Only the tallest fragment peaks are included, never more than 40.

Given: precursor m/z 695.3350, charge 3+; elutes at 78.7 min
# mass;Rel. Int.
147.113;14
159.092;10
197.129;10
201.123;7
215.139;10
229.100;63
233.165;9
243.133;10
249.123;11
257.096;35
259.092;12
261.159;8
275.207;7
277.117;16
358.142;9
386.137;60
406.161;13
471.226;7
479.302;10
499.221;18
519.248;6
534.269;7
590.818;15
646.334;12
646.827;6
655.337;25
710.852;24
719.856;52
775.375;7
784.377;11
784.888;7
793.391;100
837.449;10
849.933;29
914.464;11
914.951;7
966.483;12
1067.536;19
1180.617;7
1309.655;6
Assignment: C[Pyro-carbamidomethyl]LELFEELTEDKDGFKK
Match confidence: 75%
Other possibilities: anything else (25%)
Measured neutral mass: 2082.983 Da
Annotation: 793.391 [y13++] | 229.100 [a2] | 386.137 [b3] | 719.856 [y12++] | 257.096 [b2] | 849.933 [y14++] | 655.337 [y11++] | 710.852 [y12-H2O++] | 1067.536 [y9] | 499.221 [b4] | 277.117 [int FE] | 590.818 [y10++] | 147.113 [y1] | 406.161 [int FEE] | 646.334 [y11-H2O++] | 259.092 [int EE] | 966.483 [y8] | 249.123 [int FE-CO] | 914.464 [y15++] | 784.377 [y13-H2O++] | 215.139 [int LT] | 837.449 [y7] | 479.302 [y4] | 243.133 [int LE] | 197.129 [int LT-H2O] | 233.165 [int LF-CO] | 358.142 [a3] | 261.159 [int LF] | 275.207 [y2] | 1180.617 [y10] | 784.888 [y13-NH3++] | 534.269 [y9++] | 471.226 [a4] | 519.248 [int ELFE] | 646.827 [y11-NH3++] | 1309.655 [y11]

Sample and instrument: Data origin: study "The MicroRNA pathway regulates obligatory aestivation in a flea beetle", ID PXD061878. Organism of origin: Psylliodes chrysocephalus. The peptides come from proteins digested with trypsin. Spectra were acquired by HCD fragmentation; the instrument was Q Exactive.